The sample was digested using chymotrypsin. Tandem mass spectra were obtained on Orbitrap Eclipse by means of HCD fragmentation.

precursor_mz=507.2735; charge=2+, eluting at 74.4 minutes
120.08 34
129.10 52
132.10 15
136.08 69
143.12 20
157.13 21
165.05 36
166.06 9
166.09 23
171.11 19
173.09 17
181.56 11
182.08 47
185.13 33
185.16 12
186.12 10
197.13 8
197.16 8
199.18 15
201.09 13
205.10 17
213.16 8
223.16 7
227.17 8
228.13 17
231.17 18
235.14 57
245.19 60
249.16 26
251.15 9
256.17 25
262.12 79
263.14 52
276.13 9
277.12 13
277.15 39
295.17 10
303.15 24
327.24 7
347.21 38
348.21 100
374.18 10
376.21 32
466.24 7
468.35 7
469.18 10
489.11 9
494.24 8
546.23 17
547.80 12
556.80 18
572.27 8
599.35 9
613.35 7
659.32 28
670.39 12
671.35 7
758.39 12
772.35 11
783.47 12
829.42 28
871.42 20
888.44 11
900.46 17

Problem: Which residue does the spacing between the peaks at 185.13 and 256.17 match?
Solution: The separation is 71.04, consistent with alanine (A) at residue mass 71.04.

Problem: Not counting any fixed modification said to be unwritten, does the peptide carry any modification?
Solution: No modifications to list.

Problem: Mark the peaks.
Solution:
mz,ion
166.09,y1
303.15,y2
374.18,y3
546.23,y5
659.32,y6
758.39,y7
829.42,y8
900.46,y9
185.13,b2
256.17,b3
157.13,a2
120.08,immonium F

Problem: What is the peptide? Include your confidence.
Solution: IAAVLGDAHF, 99%

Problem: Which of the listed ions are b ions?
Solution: b2 and b3.

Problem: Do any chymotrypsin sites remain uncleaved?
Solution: Missed sites: 1, after L5.

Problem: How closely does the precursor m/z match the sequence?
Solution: Error -1.7 ppm vs. calculated m/z 507.2744.

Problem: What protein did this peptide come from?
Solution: DNA polymerase subunit gamma-1 (POLG, P54098), residues 898 to 907.